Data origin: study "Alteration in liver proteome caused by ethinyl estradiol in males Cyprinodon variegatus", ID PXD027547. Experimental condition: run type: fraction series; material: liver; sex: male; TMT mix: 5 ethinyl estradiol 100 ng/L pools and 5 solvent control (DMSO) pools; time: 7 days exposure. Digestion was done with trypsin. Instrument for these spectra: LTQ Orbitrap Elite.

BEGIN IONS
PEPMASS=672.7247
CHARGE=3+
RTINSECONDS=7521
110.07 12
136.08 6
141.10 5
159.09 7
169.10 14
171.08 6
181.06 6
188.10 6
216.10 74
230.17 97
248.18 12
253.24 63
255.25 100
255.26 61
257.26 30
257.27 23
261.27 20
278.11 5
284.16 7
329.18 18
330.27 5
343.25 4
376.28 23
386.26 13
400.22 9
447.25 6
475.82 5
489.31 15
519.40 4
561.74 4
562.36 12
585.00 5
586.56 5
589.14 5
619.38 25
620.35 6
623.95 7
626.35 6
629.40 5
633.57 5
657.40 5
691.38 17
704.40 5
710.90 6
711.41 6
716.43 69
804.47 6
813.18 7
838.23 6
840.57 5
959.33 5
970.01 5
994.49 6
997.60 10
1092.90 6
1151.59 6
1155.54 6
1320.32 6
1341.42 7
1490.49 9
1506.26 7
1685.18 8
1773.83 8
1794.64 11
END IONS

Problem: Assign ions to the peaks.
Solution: {"W immonium": 159.09, "a2": 188.10, "b2": 216.10, "cleaved tag": 230.17, "b3": 329.18, "y1": 376.28, "b4": 400.22, "y2": 562.36, "y3": 619.38, "internal MMK(tmt)": 620.35, "internal MK(tmt)PA": 657.40, "internal AMMK(tmt)": 691.38, "y4": 716.43, "y7": 997.60}

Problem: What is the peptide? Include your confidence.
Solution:
1. TNLAMMK(tmt)PALPGWK(tmt) (near certain)